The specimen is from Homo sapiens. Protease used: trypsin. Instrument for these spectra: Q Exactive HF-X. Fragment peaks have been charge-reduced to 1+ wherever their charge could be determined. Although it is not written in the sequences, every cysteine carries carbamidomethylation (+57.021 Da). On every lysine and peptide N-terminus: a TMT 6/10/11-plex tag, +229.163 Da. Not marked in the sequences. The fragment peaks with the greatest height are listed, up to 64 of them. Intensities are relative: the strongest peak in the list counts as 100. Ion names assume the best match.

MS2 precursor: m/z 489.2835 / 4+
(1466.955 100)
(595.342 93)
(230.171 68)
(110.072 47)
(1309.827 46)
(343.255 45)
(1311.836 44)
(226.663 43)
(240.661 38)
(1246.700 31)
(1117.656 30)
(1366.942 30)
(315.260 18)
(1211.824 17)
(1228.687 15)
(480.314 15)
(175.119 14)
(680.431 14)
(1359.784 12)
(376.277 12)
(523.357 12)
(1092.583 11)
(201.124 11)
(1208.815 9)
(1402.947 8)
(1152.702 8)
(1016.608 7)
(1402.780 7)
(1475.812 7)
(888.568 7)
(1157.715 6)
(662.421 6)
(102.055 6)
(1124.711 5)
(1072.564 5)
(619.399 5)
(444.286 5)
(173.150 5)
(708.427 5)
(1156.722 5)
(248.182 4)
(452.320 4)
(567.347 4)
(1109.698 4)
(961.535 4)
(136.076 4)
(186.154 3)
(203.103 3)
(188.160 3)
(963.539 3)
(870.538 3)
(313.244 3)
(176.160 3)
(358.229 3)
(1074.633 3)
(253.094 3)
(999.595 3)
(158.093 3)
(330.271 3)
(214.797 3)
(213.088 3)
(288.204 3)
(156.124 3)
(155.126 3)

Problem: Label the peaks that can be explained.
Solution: 102.055: E immonium, 110.072: H immonium, 158.093: y1-NH3, 175.119: y1, 230.171: whole tag, 240.661: b2^2, 253.094: internal HD, 288.204: y2, 315.260: a1, 343.255: b1, 444.286: y5^2, 452.320: a2, 480.314: b2, 567.347: a3, 595.342: b3, 680.431: a4, 708.427: b4, 870.538: y5-NH3, 1016.608: y6, 1117.656: y7, 1228.687: y8-H2O, 1246.700: y8, 1359.784: y9

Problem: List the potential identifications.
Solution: LHDIETENQKLR, 0.99